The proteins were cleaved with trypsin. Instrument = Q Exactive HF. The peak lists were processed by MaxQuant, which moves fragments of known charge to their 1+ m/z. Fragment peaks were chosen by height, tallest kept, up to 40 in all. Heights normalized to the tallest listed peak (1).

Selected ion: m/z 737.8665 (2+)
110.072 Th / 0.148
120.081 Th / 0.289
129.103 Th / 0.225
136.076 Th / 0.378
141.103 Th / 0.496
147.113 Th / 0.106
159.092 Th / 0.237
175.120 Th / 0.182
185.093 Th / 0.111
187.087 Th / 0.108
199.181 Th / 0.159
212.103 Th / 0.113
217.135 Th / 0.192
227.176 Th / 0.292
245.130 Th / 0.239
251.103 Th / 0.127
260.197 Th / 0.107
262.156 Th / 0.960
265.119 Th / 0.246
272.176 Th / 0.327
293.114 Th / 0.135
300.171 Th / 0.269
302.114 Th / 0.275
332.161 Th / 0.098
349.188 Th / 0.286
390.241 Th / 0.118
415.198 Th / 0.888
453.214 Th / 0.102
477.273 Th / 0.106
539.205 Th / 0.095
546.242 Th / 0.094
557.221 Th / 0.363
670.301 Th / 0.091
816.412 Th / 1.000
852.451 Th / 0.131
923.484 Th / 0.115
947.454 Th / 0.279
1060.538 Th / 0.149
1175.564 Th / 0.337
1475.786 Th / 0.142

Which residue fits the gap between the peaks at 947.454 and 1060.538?
The peaks are 113.084 apart, matching leucine or isoleucine (L/I) with residue mass 113.084.

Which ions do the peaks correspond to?
y1 = 147.113, y2 = 260.197, y7 = 816.412, y8 = 947.454, y9 = 1060.538, y10 = 1175.564, b2 = 300.171, b3 = 415.198, y1-18 = 129.103, a2 = 272.176, int. WDLM = 546.242, int. PNTED = 557.221, int. PNTEDI = 670.301, imm. W = 159.092

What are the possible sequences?
- IWDLMPNTEDIK (prob. 0.99)